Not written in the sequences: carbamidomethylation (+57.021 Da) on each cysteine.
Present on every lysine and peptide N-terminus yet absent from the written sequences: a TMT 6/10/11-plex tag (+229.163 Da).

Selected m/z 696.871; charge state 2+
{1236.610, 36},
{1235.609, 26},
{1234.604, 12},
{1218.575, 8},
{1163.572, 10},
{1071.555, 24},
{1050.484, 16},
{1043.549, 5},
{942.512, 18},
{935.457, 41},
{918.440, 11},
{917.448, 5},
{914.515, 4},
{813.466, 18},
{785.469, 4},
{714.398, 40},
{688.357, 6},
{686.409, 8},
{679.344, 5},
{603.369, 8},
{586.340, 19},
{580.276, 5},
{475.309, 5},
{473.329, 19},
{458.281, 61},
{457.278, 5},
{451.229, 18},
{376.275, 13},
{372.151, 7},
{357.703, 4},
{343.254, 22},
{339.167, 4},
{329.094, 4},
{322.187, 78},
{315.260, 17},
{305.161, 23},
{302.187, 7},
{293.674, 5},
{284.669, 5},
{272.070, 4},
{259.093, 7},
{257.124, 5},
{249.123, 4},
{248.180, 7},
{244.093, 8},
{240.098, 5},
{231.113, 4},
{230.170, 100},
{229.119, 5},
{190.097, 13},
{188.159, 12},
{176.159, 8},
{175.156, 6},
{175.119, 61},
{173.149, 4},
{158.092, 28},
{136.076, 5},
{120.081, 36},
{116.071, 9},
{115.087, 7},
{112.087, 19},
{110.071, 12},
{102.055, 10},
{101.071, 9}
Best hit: LDQQVEEFR (99%)
Mods: only the fixed ones
Calculated monoisotopic mass: 1391.7248 Da
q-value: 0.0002
From protein: Apolipoprotein A-IV (APOA4, E2RE76)
Species: Canis lupus
Observed mass: 1391.727 Da
Residues whose order the peaks leave open: none
Marked peaks: cleaved tag 230.170 | y2 322.187 | y1 175.119 | b2 458.281 | y7 935.457 | b4 714.398 | imm. F 120.081 | y1-NH3 158.092 | b7 1071.555 | y2-NH3 305.161 | b1 343.254 | b3 586.340 | imm. R-NH3 112.087 | b6 942.512 | y3 451.229 | b5 813.466 | a1 315.260 | y8 1050.484 | y7-NH3 918.440 | imm. E 102.055 | imm. Q 101.071 | internal-DQ 244.093 | internal-EE 259.093 | internal-DQQ 372.151 | p-NH3²⁺ 688.357 | y5 679.344 | y7-H2O 917.448 | y4 580.276 | internal-QQ 257.124 | internal-VE 229.119 | a5 785.469 | a6 914.515

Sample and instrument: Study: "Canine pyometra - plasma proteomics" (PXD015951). Sample species: Canis lupus familiaris. Lithium-heparin plasma; BCA, reduction (DTT), alkylation (IAA), acetone precipitation, trypsin digestion; TMT sixplex labelling with pooled internal standard at 126; nanoLC C18 50 cm, 120 min gradient; Q Exactive Plus DDA Top8 positive mode, HCD. Conditions of this sample: material: blood plasma. The proteins were cleaved with trypsin. Analysis was carried out on Q Exactive Plus.